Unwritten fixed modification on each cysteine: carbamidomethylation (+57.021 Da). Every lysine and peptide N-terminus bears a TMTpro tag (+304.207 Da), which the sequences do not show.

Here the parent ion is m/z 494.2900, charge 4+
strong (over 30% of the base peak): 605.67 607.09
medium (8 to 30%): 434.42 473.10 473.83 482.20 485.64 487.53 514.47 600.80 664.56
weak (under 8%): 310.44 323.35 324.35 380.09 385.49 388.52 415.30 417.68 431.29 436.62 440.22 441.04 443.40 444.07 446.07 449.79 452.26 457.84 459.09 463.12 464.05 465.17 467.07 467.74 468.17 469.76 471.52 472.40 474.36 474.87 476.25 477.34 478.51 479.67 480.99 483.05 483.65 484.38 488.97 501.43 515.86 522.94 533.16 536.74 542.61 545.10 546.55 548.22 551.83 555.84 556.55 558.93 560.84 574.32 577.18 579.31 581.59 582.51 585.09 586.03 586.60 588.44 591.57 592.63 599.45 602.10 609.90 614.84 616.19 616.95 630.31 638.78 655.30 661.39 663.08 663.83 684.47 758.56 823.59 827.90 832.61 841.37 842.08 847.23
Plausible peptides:
1. EGRPQEPTPAKR [0.85]
PTMs: only the fixed ones | Calculated monoisotopic mass: 1973.1304 Da | Protein: Serine/arginine repetitive matrix protein 2 (Srrm2, Q8BTI8) | Organism: Mus musculus | Precursor neutral mass: 1973.131 Da
Fragment assignments: b1 434.42; y6^2+ 487.53; b6^2+ 501.43; y11^3+ 514.47; b8^2+ or b11^3+ 600.80; y8-H2O^2+ or y2 607.09; b3-NH3 630.31; y9^2+ 664.56

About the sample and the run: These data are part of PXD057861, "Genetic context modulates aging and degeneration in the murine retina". The sample under study is from Mus musculus. Conditions of this sample: material: retina; mixed conditions: nine mouse strains at 4, 12 and 18 months, both sexes, plus pooled carrier channel. Peptides were generated by digestion with trypsin. Spectra were acquired by CID fragmentation; the instrument was Orbitrap Eclipse. Fragment tolerance: 0.5 m/z.